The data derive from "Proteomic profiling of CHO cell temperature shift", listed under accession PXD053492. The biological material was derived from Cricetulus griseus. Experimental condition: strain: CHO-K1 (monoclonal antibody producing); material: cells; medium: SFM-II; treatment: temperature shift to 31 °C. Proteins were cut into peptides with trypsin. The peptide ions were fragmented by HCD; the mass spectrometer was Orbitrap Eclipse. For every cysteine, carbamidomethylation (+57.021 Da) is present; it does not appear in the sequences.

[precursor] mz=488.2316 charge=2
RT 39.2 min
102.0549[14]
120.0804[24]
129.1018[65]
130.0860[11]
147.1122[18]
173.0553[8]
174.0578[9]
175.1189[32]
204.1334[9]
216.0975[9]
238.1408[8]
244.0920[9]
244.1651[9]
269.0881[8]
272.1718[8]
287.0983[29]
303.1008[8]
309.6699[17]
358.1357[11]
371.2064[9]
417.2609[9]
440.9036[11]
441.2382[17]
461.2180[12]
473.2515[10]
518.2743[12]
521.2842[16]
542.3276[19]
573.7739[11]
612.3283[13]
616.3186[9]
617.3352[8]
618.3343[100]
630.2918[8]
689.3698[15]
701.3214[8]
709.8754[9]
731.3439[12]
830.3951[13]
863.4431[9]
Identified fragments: y1 at 175.1189; y4 at 521.2842; y5 at 618.3343; y5^2 at 309.6699; y6 at 689.3698; b2 at 173.0553; b3 at 287.0983; b4 at 358.1357; b3-18 at 269.0881; immonium F at 120.0804
Top candidate: DGNAPFAQR (confidence 99%)
Mods: none
Formula: C41H62N14O14
Mass error: -8.5 ppm
Share of listed intensity explained: 41%
Precursor neutral mass: 974.449 Da
Order taken from the database: D1-G2, F6-Q8